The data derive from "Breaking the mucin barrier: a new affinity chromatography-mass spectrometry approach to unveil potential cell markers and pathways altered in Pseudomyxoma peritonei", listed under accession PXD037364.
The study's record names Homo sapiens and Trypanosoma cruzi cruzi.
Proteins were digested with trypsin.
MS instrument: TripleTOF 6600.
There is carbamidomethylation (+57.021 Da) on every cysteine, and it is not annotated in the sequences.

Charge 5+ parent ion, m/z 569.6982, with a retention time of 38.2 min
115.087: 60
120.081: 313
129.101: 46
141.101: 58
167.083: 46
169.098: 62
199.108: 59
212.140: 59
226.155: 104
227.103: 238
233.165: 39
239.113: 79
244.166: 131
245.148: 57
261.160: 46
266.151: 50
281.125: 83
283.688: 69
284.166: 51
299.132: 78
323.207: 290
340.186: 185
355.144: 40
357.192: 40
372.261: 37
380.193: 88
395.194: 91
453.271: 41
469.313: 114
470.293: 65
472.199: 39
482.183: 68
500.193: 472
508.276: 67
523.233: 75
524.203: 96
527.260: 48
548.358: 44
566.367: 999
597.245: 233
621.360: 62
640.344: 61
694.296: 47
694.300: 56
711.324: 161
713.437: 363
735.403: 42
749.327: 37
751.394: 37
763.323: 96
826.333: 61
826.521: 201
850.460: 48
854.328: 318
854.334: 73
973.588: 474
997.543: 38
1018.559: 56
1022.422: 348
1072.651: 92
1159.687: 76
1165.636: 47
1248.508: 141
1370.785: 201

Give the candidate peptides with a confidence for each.
THTCPPCPAPELLGGPSVFLFPPKPK
Probability correct: 0.99
Not ruled out: -

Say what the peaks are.
120.081 immonium F | 129.101 y1-H2O+ | 141.101 int(PA-CO) | 169.098 int(PA) | 199.108 int(PE-CO) | 226.155 y2-H2O+ | 227.103 int(PE) | 233.165 int(FL-CO) | 239.113 b2+ | 244.166 y2+ | 261.160 int(FL) | 266.151 int(PAP) | 283.688 y5++ | 323.207 int(PPK) | 340.186 int(PEL) | 355.144 int(CPP) | 372.261 y3+ | 395.194 int(PAPE) | 453.271 int(PELL) | 469.313 y4+ | 472.199 a4+ | 482.183 b4-H2O+ | 500.193 b4+ | 508.276 int(PAPEL) | 523.233 int(PPCPA) | 566.367 y5+ | 597.245 b5+ | 621.360 int(PAPELL) | 694.296 b6+ | 713.437 y6+ | 826.333 a7+ | 826.521 y7+ | 854.328 b7+ | 973.588 y8+ | 1022.422 b9+ | 1072.651 y9+ | 1159.687 y10+ | 1248.508 b11+ | 1370.785 y13+

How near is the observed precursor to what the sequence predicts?
The error is +1.5 ppm, given a calculated m/z of 569.6973.

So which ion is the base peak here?
m/z 566.367 is labelled y5+, which refers to the last 5 residues (PPKPK), charge 1+.